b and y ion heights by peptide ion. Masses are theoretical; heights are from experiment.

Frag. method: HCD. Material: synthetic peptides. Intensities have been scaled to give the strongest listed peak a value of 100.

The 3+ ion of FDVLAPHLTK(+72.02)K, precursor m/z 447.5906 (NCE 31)
peak(147.113, 11) = y(1)
peak(263.103, 32) = b(2)
peak(347.229, 6) = y(2)
peak(349.713, 30) = y(5)++
peak(398.240, 56) = y(6)++
peak(433.758, 25) = y(7)++
peak(448.277, 100) = y(3)
peak(475.255, 1) = b(4)
peak(490.300, 13) = y(8)++
peak(539.835, 9) = y(9)++
peak(546.292, 1) = b(5)
peak(561.361, 13) = y(4)
peak(597.348, 8) = y(10)++
peak(698.420, 10) = y(5)
peak(780.404, 1) = b(7)
peak(795.472, 42) = y(6)
peak(866.509, 15) = y(7)
peak(979.594, 6) = y(8)
peak(994.536, 1) = b(9)

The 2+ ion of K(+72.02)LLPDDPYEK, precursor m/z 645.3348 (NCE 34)
peak(147.113, 5) = y(1)
peak(276.155, 11) = y(2)
peak(314.207, 63) = b(2)
peak(427.292, 51) = b(3)
peak(432.193, 9) = y(7)++
peak(439.219, 7) = y(3)
peak(488.735, 2) = y(8)++
peak(536.271, 99) = y(4)
peak(651.298, 17) = y(5)
peak(754.398, 2) = b(6)
peak(766.325, 7) = y(6)
peak(863.378, 100) = y(7)
peak(976.462, 51) = y(8)
peak(1089.546, 7) = y(9)

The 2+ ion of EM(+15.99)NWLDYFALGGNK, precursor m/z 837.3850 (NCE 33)
peak(147.113, 31) = y(1)
peak(261.156, 32) = y(2)
peak(277.085, 37) = b(2)
peak(318.177, 22) = y(3)
peak(375.199, 100) = y(4)
peak(391.128, 22) = b(3)
peak(488.283, 57) = y(5)
peak(559.320, 52) = y(6)
peak(577.208, 10) = b(4)
peak(706.388, 38) = y(7)
peak(869.452, 53) = y(8)
peak(984.479, 83) = y(9)
peak(1097.563, 85) = y(10)
peak(1283.642, 25) = y(11)
peak(1397.685, 21) = y(12)

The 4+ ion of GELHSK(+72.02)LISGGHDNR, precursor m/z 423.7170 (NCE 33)
peak(175.119, 58) = y(1)
peak(187.071, 16) = b(2)
peak(219.111, 6) = b(4)++
peak(242.126, 5) = b(6)+++
peak(271.128, 46) = y(4)++
peak(289.162, 83) = y(2)
peak(299.638, 19) = y(5)++
peak(328.149, 37) = y(6)++
peak(362.685, 2) = b(6)++
peak(371.665, 79) = y(7)++
peak(404.189, 37) = y(3)
peak(428.207, 11) = y(8)++
peak(437.214, 8) = b(4)
peak(464.904, 9) = y(12)+++
peak(484.749, 2) = y(9)++
peak(524.246, 7) = b(5)
peak(541.248, 7) = y(4)
peak(598.269, 17) = y(5)
peak(628.323, 3) = y(11)++
peak(655.291, 44) = y(6)
peak(724.362, 18) = b(6)
peak(742.323, 100) = y(7)
peak(837.446, 7) = b(7)
peak(855.407, 22) = y(8)
peak(968.491, 9) = y(9)

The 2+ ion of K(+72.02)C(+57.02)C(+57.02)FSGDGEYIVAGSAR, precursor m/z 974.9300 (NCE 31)
peak(175.119, 56) = y(1)
peak(246.156, 12) = y(2)
peak(333.188, 6) = y(3)
peak(361.154, 3) = b(2)
peak(390.210, 51) = y(4)
peak(461.247, 77) = y(5)
peak(483.256, 6) = y(9)++
peak(560.315, 100) = y(6)
peak(569.280, 2) = y(11)++
peak(673.399, 26) = y(7)
peak(836.462, 29) = y(8)
peak(1022.527, 58) = y(10)
peak(1137.553, 25) = y(11)
peak(1194.575, 56) = y(12)
peak(1281.607, 67) = y(13)
peak(1428.675, 46) = y(14)

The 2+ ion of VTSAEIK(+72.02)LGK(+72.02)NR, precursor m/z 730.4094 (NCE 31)
peak(175.119, 23) = y(1)
peak(201.123, 29) = b(2)
peak(288.155, 3) = b(3)
peak(289.162, 17) = y(2)
peak(359.193, 6) = b(4)
peak(430.253, 6) = y(6)++
peak(486.795, 1) = y(7)++
peak(488.235, 17) = b(5)
peak(489.278, 10) = y(3)
peak(546.299, 100) = y(4)
peak(601.319, 7) = b(6)
peak(643.354, 2) = b(11)++
peak(659.383, 73) = y(5)
peak(801.435, 3) = b(7)
peak(859.500, 88) = y(6)
peak(914.519, 2) = b(8)
peak(971.541, 1) = b(9)
peak(972.584, 48) = y(7)
peak(1101.626, 30) = y(8)
peak(1172.663, 18) = y(9)
peak(1259.695, 34) = y(10)
peak(1360.743, 4) = y(11)

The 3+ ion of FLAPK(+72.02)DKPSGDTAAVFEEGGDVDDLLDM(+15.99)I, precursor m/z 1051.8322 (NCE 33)
peak(132.102, 2) = y(1)
peak(261.160, 100) = b(2)
peak(279.137, 53) = y(2)
peak(332.197, 34) = b(3)
peak(394.164, 40) = y(3)
peak(507.248, 14) = y(4)
peak(557.301, 5) = b(10)++
peak(629.366, 4) = b(5)
peak(665.338, 5) = b(12)++
peak(700.856, 8) = b(13)++
peak(736.375, 19) = b(14)++
peak(744.393, 3) = b(6)
peak(785.909, 6) = b(15)++
peak(872.488, 7) = b(7)
peak(923.965, 3) = b(17)++
peak(1178.525, 4) = y(11)
peak(1228.621, 7) = b(11)
peak(1400.706, 5) = b(13)
peak(1471.743, 20) = b(14)
peak(1570.811, 15) = b(15)

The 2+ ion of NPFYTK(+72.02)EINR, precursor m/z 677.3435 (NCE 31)
peak(175.119, 75) = y(1)
peak(212.103, 35) = b(2)
peak(289.162, 18) = y(2)
peak(359.171, 50) = b(3)
peak(402.246, 19) = y(3)
peak(416.730, 16) = y(6)++
peak(498.261, 10) = y(7)++
peak(531.289, 54) = y(4)
peak(571.796, 5) = y(8)++
peak(620.322, 27) = y(9)++
peak(623.282, 3) = b(5)
peak(731.405, 39) = y(5)
peak(823.398, 1) = b(6)
peak(832.452, 97) = y(6)
peak(952.441, 4) = b(7)
peak(995.516, 100) = y(7)
peak(1065.525, 1) = b(8)
peak(1142.584, 32) = y(8)
peak(1239.637, 6) = y(9)

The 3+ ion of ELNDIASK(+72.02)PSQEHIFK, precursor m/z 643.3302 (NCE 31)
peak(147.113, 39) = y(1)
peak(204.136, 1) = y(3)++
peak(243.134, 23) = b(2)
peak(272.666, 1) = y(4)++
peak(294.181, 14) = y(2)
peak(357.177, 6) = b(3)
peak(401.216, 3) = y(6)++
peak(407.265, 7) = y(3)
peak(472.204, 12) = b(4)
peak(493.259, 18) = y(8)++
peak(520.767, 2) = b(9)++
peak(544.324, 12) = y(4)
peak(585.288, 3) = b(5)
peak(593.317, 7) = y(9)++
peak(636.833, 7) = y(10)++
peak(672.351, 14) = y(11)++
peak(673.367, 12) = y(5)
peak(728.893, 4) = y(12)++
peak(743.357, 4) = b(7)
peak(786.407, 4) = y(13)++
peak(801.425, 10) = y(6)
peak(843.428, 1) = y(14)++
peak(888.457, 14) = y(7)
peak(985.510, 100) = y(8)
peak(1185.626, 4) = y(9)
peak(1272.658, 5) = y(10)
peak(1343.695, 4) = y(11)
peak(1456.779, 1) = y(12)

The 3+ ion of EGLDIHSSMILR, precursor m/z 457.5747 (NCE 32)
peak(175.119, 50) = y(1)
peak(187.071, 40) = b(2)
peak(288.203, 47) = y(2)
peak(401.287, 59) = y(3)
peak(422.229, 94) = y(7)++
peak(478.771, 28) = y(8)++
peak(532.328, 43) = y(4)
peak(536.284, 93) = y(9)++
peak(592.826, 12) = y(10)++
peak(619.360, 35) = y(5)
peak(621.337, 12) = y(11)++
peak(706.392, 100) = y(6)
peak(843.451, 30) = y(7)
peak(956.535, 3) = y(8)
peak(1071.562, 1) = y(9)

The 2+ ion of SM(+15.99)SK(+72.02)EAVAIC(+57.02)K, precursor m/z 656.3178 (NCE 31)
peak(147.113, 79) = y(1)
peak(235.075, 100) = b(2)
peak(322.107, 19) = b(3)
peak(326.136, 2) = b(5)++
peak(361.655, 3) = b(6)++
peak(411.189, 4) = b(7)++
peak(491.265, 18) = y(4)
peak(522.223, 9) = b(4)
peak(651.265, 29) = b(5)
peak(821.371, 2) = b(7)
peak(892.408, 2) = b(8)
peak(1005.492, 7) = b(9)

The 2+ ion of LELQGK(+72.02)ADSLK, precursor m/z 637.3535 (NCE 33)
peak(147.113, 24) = y(1)
peak(243.134, 80) = b(2)
peak(260.197, 7) = y(2)
peak(347.229, 19) = y(3)
peak(356.218, 9) = b(3)
peak(459.748, 4) = y(8)++
peak(462.256, 14) = y(4)
peak(516.290, 5) = y(9)++
peak(533.293, 28) = y(5)
peak(733.409, 11) = y(6)
peak(790.430, 100) = y(7)
peak(918.489, 26) = y(8)
peak(1031.573, 55) = y(9)
peak(1160.616, 23) = y(10)

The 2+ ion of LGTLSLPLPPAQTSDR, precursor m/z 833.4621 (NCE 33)
peak(171.113, 3) = b(2)
peak(175.119, 4) = y(1)
peak(272.160, 5) = b(3)
peak(290.146, 1) = y(2)
peak(377.178, 1) = y(3)
peak(385.245, 1) = b(4)
peak(436.217, 8) = y(8)++
peak(472.277, 3) = b(5)
peak(478.226, 1) = y(4)
peak(541.285, 1) = y(10)++
peak(585.361, 1) = b(6)
peak(597.828, 1) = y(11)++
peak(606.284, 1) = y(5)
peak(677.321, 1) = y(6)
peak(682.413, 1) = b(7)
peak(774.374, 3) = y(7)
peak(795.497, 1) = b(8)
peak(871.427, 28) = y(8)
peak(984.511, 3) = y(9)
peak(1081.564, 100) = y(10)
peak(1194.648, 7) = y(11)
peak(1281.680, 9) = y(12)
peak(1394.764, 1) = y(13)